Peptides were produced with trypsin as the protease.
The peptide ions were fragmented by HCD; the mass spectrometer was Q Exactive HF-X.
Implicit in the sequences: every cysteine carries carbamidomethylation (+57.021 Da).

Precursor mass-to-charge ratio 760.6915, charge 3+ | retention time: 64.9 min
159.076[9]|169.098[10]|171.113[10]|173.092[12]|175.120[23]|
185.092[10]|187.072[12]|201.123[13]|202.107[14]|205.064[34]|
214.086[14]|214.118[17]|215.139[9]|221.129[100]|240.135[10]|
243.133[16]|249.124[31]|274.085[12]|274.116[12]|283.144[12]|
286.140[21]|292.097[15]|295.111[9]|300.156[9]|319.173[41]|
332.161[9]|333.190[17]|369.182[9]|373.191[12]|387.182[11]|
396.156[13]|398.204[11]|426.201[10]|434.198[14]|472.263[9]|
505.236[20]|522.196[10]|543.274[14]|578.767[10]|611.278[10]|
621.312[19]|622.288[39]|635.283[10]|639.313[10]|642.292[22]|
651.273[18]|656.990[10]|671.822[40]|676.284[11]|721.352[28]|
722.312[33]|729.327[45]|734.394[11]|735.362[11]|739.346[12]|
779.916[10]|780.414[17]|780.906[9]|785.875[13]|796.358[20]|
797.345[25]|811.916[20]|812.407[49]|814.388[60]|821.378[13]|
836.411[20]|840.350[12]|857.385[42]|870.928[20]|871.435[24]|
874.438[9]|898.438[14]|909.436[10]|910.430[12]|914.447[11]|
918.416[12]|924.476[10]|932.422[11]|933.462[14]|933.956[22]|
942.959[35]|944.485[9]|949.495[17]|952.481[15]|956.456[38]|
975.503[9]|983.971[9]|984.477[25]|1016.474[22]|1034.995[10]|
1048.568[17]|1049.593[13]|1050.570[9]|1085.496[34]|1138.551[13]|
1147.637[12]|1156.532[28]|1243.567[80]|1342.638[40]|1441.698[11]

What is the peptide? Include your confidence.
TFM(+15.99)GSLGEVVSAEVQSHADSGR
How sure: 99%

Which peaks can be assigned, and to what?
175.120 (y1); 319.173 (y3); 434.198 (y4); 505.236 (y5); 642.292 (y6); 729.327 (y7); 857.385 (y8); 956.456 (y9); 1085.496 (y10); 1156.532 (y11); 578.767 (y11++); 1243.567 (y12); 622.288 (y12++); 1342.638 (y13); 671.822 (y13++); 1441.698 (y14); 721.352 (y14++); 785.875 (y15++); 814.388 (y16++); 870.928 (y17++); 914.447 (y18++); 942.959 (y19++); 1016.474 (y20++); 249.124 (b2); 396.156 (b3); 840.350 (y8-NH3); 933.956 (y19-H2O++); 984.477 (y20-CH4SO++); 332.161 (b3-CH4SO); 522.196 (b5-H2O); 635.283 (b6-H2O); 221.129 (a2); 159.076 (internal SA); 171.113 (internal LG); 187.072 (internal GE); 201.123 (internal SL); 205.064 (internal M(+15.99)G); 274.085 (internal M(+15.99)GS-H2O); 286.140 (internal GEV); 292.097 (internal M(+15.99)GS); 295.111 (internal FM(+15.99)); 300.156 (internal LGE); 871.435 (y17++ isotope)

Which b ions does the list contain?
b2 and b3.